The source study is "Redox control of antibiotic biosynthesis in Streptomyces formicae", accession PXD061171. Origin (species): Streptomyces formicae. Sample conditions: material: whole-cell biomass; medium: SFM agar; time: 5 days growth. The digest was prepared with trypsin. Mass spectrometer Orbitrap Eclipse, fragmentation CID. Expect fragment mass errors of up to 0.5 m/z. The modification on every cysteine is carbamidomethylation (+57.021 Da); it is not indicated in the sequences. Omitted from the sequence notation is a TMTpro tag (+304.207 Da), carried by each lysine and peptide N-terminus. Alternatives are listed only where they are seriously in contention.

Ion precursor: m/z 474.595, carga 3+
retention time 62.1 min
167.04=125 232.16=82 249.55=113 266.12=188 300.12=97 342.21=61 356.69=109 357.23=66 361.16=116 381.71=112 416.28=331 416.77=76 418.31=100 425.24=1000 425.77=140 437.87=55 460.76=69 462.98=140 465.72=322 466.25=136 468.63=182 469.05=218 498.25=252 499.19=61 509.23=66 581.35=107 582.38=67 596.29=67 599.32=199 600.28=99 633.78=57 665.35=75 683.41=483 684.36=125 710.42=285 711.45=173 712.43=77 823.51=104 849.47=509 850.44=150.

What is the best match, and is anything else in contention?
LYELTHEGR
Conf.: 99%

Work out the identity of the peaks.
232.16 is y2, 361.16 is y3, 498.25 is y4, 249.55 is y4²⁺, 167.04 is y4³⁺, 599.32 is y5, 300.12 is y5²⁺, 356.69 is y6²⁺, 418.31 is b1, 581.35 is b2, 710.42 is b3, 823.51 is b4, 462.98 is b5²⁺, 596.29 is b7²⁺, 468.63 is precursor-H2O³⁺, 499.19 is y4 isotope, 600.28 is y5 isotope

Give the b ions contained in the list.
b1, b2, b3, b4, b5 and b7.